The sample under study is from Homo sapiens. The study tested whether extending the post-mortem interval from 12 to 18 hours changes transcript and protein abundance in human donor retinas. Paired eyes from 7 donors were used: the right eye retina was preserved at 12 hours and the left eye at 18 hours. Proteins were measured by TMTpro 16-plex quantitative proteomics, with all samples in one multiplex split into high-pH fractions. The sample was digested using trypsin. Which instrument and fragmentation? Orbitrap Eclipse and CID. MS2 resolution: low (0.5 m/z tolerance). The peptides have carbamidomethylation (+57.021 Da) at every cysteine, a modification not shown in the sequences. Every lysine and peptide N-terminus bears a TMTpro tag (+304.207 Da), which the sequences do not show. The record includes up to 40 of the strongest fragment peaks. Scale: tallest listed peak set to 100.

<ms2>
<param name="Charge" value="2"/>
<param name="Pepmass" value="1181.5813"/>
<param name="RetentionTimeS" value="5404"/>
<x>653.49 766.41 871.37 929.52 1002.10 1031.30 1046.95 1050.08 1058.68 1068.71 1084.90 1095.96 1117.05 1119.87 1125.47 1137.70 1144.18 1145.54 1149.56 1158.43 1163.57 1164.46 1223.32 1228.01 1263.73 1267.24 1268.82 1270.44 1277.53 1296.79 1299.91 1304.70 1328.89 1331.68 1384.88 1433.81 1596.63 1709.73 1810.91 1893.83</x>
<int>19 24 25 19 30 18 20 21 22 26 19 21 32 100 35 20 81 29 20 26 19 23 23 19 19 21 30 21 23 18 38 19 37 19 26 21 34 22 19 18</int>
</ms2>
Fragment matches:
653.49 → y3
766.41 → y4
929.52 → y5
1058.68 → y6
1145.54 → y7
1331.68 → y8
871.37 → b4
1031.30 → b5
1304.70 → b7
1433.81 → b8
1596.63 → b9
1709.73 → b10
1810.91 → b11
1893.83 → b12-H2O or y12-NH3
Sequence: FCMQCWSEYLTTK, probability 0.99
Elemental formula: C93[13C]14H162N20[15N]4O29S3; Precursor mass error: +1.2 ppm; Intensity explained: 29%; Bond coverage: 8 of 12; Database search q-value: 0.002; Taxon: Homo sapiens; Neutral mass: 2361.148 Da; Residues whose order the peaks leave open: F1-Q4, T12-K13